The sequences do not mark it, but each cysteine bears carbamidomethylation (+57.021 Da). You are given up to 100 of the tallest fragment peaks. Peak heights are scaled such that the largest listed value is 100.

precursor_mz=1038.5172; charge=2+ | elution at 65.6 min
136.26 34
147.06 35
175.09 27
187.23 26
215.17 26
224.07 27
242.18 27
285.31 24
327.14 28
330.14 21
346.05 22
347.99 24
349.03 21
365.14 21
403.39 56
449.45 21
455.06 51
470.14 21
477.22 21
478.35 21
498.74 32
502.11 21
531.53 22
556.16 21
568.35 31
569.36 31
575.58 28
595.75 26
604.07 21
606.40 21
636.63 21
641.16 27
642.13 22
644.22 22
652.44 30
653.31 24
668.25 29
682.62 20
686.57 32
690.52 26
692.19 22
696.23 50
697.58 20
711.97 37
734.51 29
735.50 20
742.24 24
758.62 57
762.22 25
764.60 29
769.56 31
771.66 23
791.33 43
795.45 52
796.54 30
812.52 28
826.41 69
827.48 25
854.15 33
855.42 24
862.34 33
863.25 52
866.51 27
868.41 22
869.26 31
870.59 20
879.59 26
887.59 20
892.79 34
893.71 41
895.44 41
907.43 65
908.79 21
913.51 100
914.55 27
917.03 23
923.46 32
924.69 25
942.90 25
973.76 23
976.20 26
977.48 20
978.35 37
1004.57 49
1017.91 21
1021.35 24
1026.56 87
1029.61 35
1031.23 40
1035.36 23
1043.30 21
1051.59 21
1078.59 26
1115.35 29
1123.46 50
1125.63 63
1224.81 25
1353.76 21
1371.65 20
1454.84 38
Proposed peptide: TLYDETEVVLSGGHSEIAR
How sure: almost certain
Cleavages seen: 10 of 18
From protein: Bifunctional uridylyltransferase/uridylyl-removing enzyme (glnD, A0AAX3WG94)
Order taken from the database: T1-L2, Y3-E5, G13-A18
Peak assignments: 136.26: imm Y; 175.09: y1; 187.23: a2; 215.17: b2; 769.56: y7; 826.41: y8; 827.48: y8+i; 913.51: y9; 914.55: y9+i; 923.46: a8; 1026.56: y10; 1029.61: p-H2O(2+); 1125.63: y11; 1224.81: y12; 1353.76: y13; 1454.84: y14

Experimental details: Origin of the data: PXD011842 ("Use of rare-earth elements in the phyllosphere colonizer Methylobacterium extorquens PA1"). Material from Methylorubrum extorquens PA1 was analysed. Conditions of this sample: strain: PA1; material: bacterial cells. Peptides were produced with trypsin as the protease. Note that the data were acquired on Orbitrap Fusion with HCD fragmentation. Fragments were measured at unit resolution, so match them within 0.5 m/z.